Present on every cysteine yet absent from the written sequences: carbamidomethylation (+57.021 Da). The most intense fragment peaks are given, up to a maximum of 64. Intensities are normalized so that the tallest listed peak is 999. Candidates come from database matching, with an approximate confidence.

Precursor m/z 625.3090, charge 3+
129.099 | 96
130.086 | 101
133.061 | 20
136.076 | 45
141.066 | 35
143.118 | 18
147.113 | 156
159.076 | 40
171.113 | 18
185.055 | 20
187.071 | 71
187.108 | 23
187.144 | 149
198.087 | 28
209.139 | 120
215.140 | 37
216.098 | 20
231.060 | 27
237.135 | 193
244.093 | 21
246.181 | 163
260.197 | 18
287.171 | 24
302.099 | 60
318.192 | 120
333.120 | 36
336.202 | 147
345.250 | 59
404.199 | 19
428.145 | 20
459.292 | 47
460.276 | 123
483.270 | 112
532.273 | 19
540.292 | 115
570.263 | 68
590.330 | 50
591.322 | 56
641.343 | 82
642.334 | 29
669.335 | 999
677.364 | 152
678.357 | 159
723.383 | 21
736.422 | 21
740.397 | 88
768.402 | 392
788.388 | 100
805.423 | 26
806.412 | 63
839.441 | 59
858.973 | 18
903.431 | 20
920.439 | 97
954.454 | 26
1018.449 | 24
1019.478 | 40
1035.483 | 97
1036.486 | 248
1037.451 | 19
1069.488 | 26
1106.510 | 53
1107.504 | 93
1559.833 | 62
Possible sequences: {"HVVFGEVADDQSMNVVK": "99%"}
Modified residues: none
Molecular formula: C81H128N22O27S
Calculated mass: 1872.9040 Da
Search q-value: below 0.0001
Taxon: Sordaria macrospora
Order taken from the database: H1-V2
Peak assignments:
y1	147.113
y2	246.181
y3	345.250
y4	459.292
y5	590.330
y6	677.364
y7	805.423
y8	920.439
y9	1035.483
y10	1106.510
b2	237.135
b3	336.202
b4	483.270
b5	540.292
b6	669.335
b7	768.402
b8	839.441
b10	1069.488
y1-NH3	130.086
y7-NH3	788.388
y8-NH3	903.431
y9-NH3	1018.449
b3-H2O	318.192
a2	209.139
a6	641.343
internal VA-CO	143.118
internal GE-CO	159.076
internal VA	171.113
internal GE	187.071
internal QS-H2O	198.087
internal QS	216.098
internal DD	231.060
internal DQ	244.093
internal ADD	302.099
internal SMN	333.120

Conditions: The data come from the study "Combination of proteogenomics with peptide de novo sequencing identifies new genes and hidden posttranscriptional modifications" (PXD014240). In terms of species, the sample is from Sordaria macrospora. Recorded for this sample: strain: R19027 (wild type); genotype: wild type; genome: PRJNA391581; material: mycelium; time: 7 days; medium: BMM liquid medium; method: trypsin digestion, pH 8. The digesting enzyme was trypsin.